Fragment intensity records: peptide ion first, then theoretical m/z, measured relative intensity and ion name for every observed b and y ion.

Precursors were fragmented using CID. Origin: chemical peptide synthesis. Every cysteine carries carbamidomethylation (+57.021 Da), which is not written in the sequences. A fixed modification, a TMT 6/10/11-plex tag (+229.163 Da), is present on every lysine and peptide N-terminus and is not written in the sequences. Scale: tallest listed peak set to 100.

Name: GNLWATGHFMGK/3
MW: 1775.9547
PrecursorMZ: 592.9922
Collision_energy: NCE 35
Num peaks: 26
376.276 9 y1+
401.235 3 b2+
424.736 20 y5++
433.297 56 y2+
453.247 7 y6++
503.771 10 y7++
514.319 11 b3+
533.785 64 b8++
539.289 5 y8++
564.338 100 y3+
607.319 52 b9++
632.329 1 y9++
672.840 24 b10++
688.871 2 y10++
700.398 15 b4+
701.350 12 b11++
711.406 87 y4+
745.892 1 y11++
771.435 20 b5+
848.465 6 y5+
872.483 19 b6+
905.486 5 y6+
929.504 44 b7+
1006.534 1 y7+
1066.563 2 b8+
1077.571 1 y8+

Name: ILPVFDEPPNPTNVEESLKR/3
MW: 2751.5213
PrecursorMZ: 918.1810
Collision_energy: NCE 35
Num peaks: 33
343.254 11 b1+
366.750 3 y4++
431.271 1 y5++
456.338 23 b2+
545.327 2 y7++
553.391 1 b3+
602.348 2 y8++
645.461 1 y3+
652.460 6 b4+
652.872 3 y9++
701.399 14 y10++
732.493 4 y4+
758.420 5 y11++
799.528 7 b5+
806.946 6 y12++
855.473 100 y13++
861.536 4 y5+
977.508 4 y15++
990.578 4 y6+
1043.597 33 b7+
1051.042 8 y16++
1089.646 3 y7+
1100.576 1 y17++
1140.650 5 b8+
1149.102 51 y18++
1203.689 2 y8+
1205.644 16 y19++
1289.712 7 b19++
1304.737 2 y9+
1351.746 4 b10+
1401.790 9 y10+
1612.886 2 y12+
1709.938 3 y13+

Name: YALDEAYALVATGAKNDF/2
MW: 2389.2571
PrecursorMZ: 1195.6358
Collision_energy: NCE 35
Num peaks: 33
393.234 5 b1+
464.271 9 b2+
577.355 8 b3+
692.382 57 b4+
749.909 1 y12++
752.414 9 y4+
785.427 2 y13++
821.424 22 b5+
823.451 7 y5+
880.473 18 y6+
892.461 35 b6+
907.462 4 y15++
964.004 3 y16++
981.520 27 y7+
998.561 22 b15++
1052.557 66 y8+
1055.525 53 b7+
1113.096 100 b17++
1126.562 44 b8+
1151.626 43 y9+
1239.646 48 b9+
1264.710 21 y10+
1335.747 19 y11+
1338.714 34 b10+
1409.751 15 b11+
1498.810 19 y12+
1510.799 6 b12+
1569.847 12 y13+
1638.858 3 b14+
1698.890 24 y14+
1813.917 4 y15+
1927.001 4 y16+
1998.038 4 y17+

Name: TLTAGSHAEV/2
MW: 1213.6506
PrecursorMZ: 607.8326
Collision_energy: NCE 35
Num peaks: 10
444.302 1 b2+
449.253 45 b7++
455.225 3 y4+
484.772 53 b8++
545.350 2 b3+
549.293 100 b9++
616.387 2 b4+
673.408 5 b5+
760.440 22 b6+
897.499 5 b7+

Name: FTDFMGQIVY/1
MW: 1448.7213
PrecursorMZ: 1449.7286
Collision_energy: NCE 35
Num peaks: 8
478.286 1 b2+
593.313 25 b3+
740.382 12 b4+
871.422 19 b5+
928.444 10 b6+
1056.502 66 b7+
1169.586 85 b8+
1268.655 100 b9+

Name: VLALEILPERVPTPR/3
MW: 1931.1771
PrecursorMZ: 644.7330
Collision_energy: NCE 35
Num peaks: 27
272.172 3 y2+
329.239 9 b1+
363.224 21 y6++
373.219 1 y3+
442.323 16 b2+
470.272 11 y4+
476.272 15 y8++
513.360 22 b3+
532.814 9 y9++
569.341 15 y5+
589.356 100 y10++
626.444 23 b4+
653.878 2 y11++
682.429 12 b10++
710.420 6 y12++
725.442 2 y6+
731.963 12 b11++
745.938 16 y13++
755.486 68 b5+
780.490 3 b12++
802.480 39 y14++
831.014 20 b13++
868.570 33 b6+
879.540 13 b14++
951.537 6 y8+
981.655 15 b7+
1207.750 3 b9+

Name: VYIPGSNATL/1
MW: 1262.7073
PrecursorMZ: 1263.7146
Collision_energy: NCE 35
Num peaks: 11
492.302 45 b2+
605.386 100 b3+
659.336 76 y7+
702.439 2 b4+
759.460 5 b5+
772.420 11 y8+
846.492 9 b6+
935.483 4 y9+
960.535 18 b7+
1031.572 29 b8+
1132.620 34 b9+

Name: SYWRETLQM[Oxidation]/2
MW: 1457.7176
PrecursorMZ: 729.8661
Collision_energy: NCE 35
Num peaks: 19
294.112 1 y2+
317.202 5 b1+
411.727 4 b4++
476.248 6 b5++
480.266 5 b2+
508.244 1 y4+
526.772 7 b6++
583.314 10 b7++
637.286 2 y5+
647.343 100 b8++
666.345 9 b3+
793.387 3 y6+
822.446 4 b4+
951.489 4 b5+
979.467 4 y7+
1052.536 3 b6+
1142.530 6 y8+
1165.620 17 b7+
1293.679 6 b8+

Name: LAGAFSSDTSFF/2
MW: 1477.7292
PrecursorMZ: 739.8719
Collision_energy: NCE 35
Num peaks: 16
313.155 45 y2+
343.254 27 b1+
400.187 9 y3+
414.291 18 b2+
542.350 36 b4+
689.418 73 b5+
703.293 18 y6+
776.450 36 b6+
790.325 36 y7+
863.482 18 b7+
937.394 18 y8+
978.509 27 b8+
1065.452 9 y10+
1079.557 45 b9+
1136.490 18 y11+
1166.589 100 b10+

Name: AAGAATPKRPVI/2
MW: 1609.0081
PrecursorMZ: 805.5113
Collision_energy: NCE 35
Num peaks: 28
301.207 25 b1+
328.223 1 y3+
372.244 27 b2+
429.266 27 b3+
469.821 3 y6++
484.324 7 y4+
500.303 37 b4+
520.345 5 y7++
555.863 3 y8++
563.853 9 b8++
571.340 41 b5+
591.382 2 y9++
619.893 13 y10++
641.903 86 b9++
655.411 16 y11++
672.388 47 b6+
690.430 9 b10++
739.964 100 b11++
769.441 5 b7+
841.582 2 y5+
938.635 57 y6+
1039.682 25 y7+
1110.720 31 y8+
1126.698 12 b8+
1181.757 9 y9+
1238.778 26 y10+
1282.800 1 b9+
1309.815 28 y11+

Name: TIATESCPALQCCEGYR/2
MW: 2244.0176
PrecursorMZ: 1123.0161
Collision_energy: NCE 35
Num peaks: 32
331.218 5 b1+
395.204 12 y3+
444.302 21 b2+
515.339 27 b3+
524.246 2 y4+
616.387 15 b4+
684.277 7 y5+
745.429 44 b5+
750.805 3 y12++
815.326 3 y13++
832.461 27 b6+
844.308 29 y6+
901.369 10 y15++
972.366 26 y7+
992.492 49 b7+
1085.450 22 y8+
1089.545 13 b8+
1156.487 7 y9+
1160.582 21 b9+
1253.540 100 y10+
1273.666 27 b10+
1401.724 19 b11+
1413.571 32 y11+
1500.603 62 y12+
1561.755 4 b12+
1629.645 20 y13+
1721.786 2 b13+
1730.693 30 y14+
1801.730 34 y15+
1850.828 9 b14+
1907.850 1 b15+
1914.814 16 y16+